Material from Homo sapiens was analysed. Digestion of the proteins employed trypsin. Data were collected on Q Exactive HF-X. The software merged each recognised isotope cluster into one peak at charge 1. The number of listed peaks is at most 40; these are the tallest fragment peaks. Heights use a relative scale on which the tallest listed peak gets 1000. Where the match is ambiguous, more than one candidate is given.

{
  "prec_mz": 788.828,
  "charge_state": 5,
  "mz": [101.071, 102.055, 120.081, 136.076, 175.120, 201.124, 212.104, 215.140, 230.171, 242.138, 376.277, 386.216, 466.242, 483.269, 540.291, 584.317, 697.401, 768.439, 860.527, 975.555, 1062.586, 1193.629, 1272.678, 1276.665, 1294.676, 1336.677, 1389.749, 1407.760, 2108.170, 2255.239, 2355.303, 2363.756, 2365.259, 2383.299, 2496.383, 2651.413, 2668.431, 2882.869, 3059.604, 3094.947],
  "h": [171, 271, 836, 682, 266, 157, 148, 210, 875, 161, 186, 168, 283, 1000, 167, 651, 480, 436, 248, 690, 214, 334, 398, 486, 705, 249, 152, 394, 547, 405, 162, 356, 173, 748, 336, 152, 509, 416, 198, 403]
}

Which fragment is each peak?
* 175.120 = y1 +R
* 386.216 = y3 +PN
* 483.269 = y4 +P
* 242.138 = y4++
* 584.317 = y5 +T
* 697.401 = y6 +I
* 768.439 = y7 +A
* 860.527 = b4
* 975.555 = b5 +D
* 1062.586 = b6 +S
* 1193.629 = b7 +M
* 1294.676 = b8 +T
* 1407.760 = b9 +L
* 2108.170 = b13
* 2255.239 = b14 +F
* 2383.299 = b15 +Q
* 2496.383 = b16 +I
* 2668.431 = b18 +GD
* 3059.604 = b21 +YLD
* 466.242 = y4-NH3
* 1276.665 = b8-H2O
* 1389.749 = b9-H2O
* 2651.413 = b18-NH3
* 2355.303 = a15
* 212.104 = internal PN
* 215.140 = internal TL
* 101.071 = immonium Q
* 120.081 = immonium F
* 136.076 = immonium Y
* 230.171 = tag ion

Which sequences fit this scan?
[+229.1629]-K[+229.1629]GTDDSMTLQSQK[+229.1629]FQIGDYLDIAITPPNR
Probability correct: 99%

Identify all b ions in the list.
b4, b5, b6, b7, b8, b9, b13, b14, b15, b16, b18 and b21.